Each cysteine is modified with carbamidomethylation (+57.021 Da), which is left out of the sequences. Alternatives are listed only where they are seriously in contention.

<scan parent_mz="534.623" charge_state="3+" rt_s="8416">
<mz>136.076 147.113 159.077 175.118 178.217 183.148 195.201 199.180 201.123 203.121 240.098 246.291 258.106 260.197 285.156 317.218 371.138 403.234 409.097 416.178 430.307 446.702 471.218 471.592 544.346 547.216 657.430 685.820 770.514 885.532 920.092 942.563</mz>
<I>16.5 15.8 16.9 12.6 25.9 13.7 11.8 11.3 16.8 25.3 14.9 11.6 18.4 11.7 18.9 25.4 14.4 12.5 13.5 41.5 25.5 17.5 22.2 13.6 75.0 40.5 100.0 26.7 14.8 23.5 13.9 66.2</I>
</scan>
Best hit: SAEQMIGDIINLGLK
Posterior probability: 99%
Other candidates: -
Mods: none
Elemental formula: C69H120N18O23S
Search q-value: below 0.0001
From protein: Synemin (SYNM, O15061)
Taxon: Homo sapiens
Precursor neutral mass: 1600.847 Da
Order taken from the database: S1-A2, E3-Q4, G7-D8
Fragment annotation: 147.11 [y1] | 159.08 [b2] | 240.10 [int(EQ-H2O)] | 258.11 [int(EQ)] | 260.20 [y2] | 285.16 [int(NLG)] | 317.22 [y3] | 416.18 [b4] | 430.31 [y4] | 544.35 [y5] | 547.22 [b5] | 657.43 [y6] | 770.51 [y7] | 942.56 [y9]

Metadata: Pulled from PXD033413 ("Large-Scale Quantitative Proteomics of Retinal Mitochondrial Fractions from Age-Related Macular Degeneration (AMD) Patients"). Source organism: Homo sapiens. Sample details: material: retinal pigment epithelium, organelle-enriched fraction; clinical group: no AMD (Minnesota Grading System stage 1). Proteins were cut into peptides with trypsin. The instrument in this experiment was Orbitrap Fusion Lumos.